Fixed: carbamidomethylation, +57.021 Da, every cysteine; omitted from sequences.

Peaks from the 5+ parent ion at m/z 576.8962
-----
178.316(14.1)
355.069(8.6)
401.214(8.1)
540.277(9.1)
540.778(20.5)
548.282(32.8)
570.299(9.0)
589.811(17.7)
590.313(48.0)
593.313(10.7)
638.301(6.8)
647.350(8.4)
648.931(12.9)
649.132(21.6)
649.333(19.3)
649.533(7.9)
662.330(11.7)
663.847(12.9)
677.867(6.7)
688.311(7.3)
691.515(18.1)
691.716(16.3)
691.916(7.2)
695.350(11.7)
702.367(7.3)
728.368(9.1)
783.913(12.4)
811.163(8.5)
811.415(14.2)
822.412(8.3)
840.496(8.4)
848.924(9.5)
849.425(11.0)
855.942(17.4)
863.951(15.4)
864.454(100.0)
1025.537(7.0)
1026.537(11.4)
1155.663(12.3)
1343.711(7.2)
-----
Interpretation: RTDDLPVVGSQNLYLTGHDEVHSLSK, 0.60; else anything else, 0.40
Observed mass: 2879.445 Da
Interpreted peaks: y_18^3 (662.330), y_19^3 (695.350), z_15^2 iso1 (849.425), c_11^2 (593.313), z_15^2 (848.924), y_20^3 (728.368)
Probable second peptide in the scan: GSEVGAHILSGAVFEPR/3 at m/z 575.97, with y_3 (401.214), y_4 (548.282), y_5 (647.350), b_9 (864.454)

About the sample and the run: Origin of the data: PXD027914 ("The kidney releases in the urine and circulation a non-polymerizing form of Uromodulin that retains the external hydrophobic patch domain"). Sample conditions: organism: Homo sapiens; method: Orbitrap Fusion Lumos, trypsin digest, EThcD. Digested with trypsin. Fragmentation used: EThcD.